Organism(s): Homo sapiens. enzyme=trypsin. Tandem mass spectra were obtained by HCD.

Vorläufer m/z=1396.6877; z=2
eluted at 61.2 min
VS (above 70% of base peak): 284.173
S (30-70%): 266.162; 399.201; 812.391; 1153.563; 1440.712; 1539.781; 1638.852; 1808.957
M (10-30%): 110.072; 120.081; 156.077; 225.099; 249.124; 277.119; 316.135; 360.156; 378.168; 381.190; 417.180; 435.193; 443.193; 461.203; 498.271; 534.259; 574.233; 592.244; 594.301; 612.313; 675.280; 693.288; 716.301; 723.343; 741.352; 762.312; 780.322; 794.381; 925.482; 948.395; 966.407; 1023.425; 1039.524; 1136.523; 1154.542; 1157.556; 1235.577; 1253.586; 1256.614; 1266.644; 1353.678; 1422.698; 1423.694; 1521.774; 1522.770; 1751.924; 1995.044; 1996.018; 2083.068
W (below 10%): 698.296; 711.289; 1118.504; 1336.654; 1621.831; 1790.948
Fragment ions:
y2	284.173
y3	399.201
y4	498.271
y5	612.313
y6	741.352
y7	812.391
y8	925.482
y9	1039.524
y10	1153.563
y11	1266.644
y12	1353.678
y13	1440.712
y14	1539.781
y15	1638.852
y16	1751.924
y17	1808.957
y18	1995.044
b2	277.119
b3	378.168
b11	1253.586
y2-H2O	266.162
y3-H2O	381.190
y6-H2O	723.343
y7-H2O	794.381
y12-NH3	1336.654
y13-H2O	1422.698
y13-NH3	1423.694
y14-H2O	1521.774
y14-NH3	1522.770
y15-NH3	1621.831
y17-H2O	1790.948
b3-H2O	360.156
b4-H2O	461.203
b5-H2O	592.244
b6-H2O	693.288
b7-H2O	780.322
b8-H2O	966.407
b9-H2O	1023.425
b10-H2O	1136.523
b11-H2O	1235.577
a2	249.124
internal TTMT	435.193
immonium H	110.072
immonium F	120.081
Peptide candidates:
  FETTMTSWGLVVSSINNIAENVN[Deamidated]HK (98%)
Mods: deamidation on N23; Chemical formula: C122H190N32O41S; Calculated monoisotopic mass: 2791.3487 Da; Precursor error: +4.4 ppm; Explained intensity: 80%; Cleavages seen: 19 of 24; Organism: Homo sapiens; Observed mass: 2791.361 Da; Order not shown by the fragments: F1-E2, T4-S7, H24-K25